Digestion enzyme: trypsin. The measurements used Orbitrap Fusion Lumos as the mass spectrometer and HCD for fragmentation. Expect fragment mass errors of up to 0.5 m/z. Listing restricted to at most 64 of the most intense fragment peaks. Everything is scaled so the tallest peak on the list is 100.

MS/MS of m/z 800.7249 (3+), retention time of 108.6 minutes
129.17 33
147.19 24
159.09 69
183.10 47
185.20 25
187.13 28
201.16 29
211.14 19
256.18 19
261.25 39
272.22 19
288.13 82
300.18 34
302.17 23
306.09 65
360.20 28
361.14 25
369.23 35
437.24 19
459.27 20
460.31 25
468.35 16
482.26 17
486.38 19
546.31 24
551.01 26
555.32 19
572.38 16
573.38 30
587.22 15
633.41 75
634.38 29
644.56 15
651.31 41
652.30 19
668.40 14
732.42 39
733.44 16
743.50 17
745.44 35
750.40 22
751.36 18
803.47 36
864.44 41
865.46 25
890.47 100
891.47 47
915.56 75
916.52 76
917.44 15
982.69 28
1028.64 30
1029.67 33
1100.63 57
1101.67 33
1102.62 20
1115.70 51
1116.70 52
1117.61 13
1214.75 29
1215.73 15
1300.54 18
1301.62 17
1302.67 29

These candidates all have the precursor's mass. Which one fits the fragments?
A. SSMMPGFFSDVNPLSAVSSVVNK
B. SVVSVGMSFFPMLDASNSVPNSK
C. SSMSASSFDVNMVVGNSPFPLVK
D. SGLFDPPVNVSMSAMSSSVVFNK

Pick A, SSMMPGFFSDVNPLSAVSSVVNK.

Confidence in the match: 0.99
Ion assignments:
y1	147.19
y2	261.25
y3	360.20
y4	459.27
y5	546.31
y6	633.41
y7	732.42
y8	803.47
y9	890.47
y11	1100.63
y11²⁺	551.01
y12	1214.75
y19²⁺	982.69
b3	306.09
b4	437.24
b12	1300.54
y1-H2O	129.17
b3-H2O	288.13
y6 isotope	634.38
y7 isotope	733.44
y9 isotope	891.47
y11 isotope	1101.67
y12 isotope	1215.73
b12 isotope	1301.62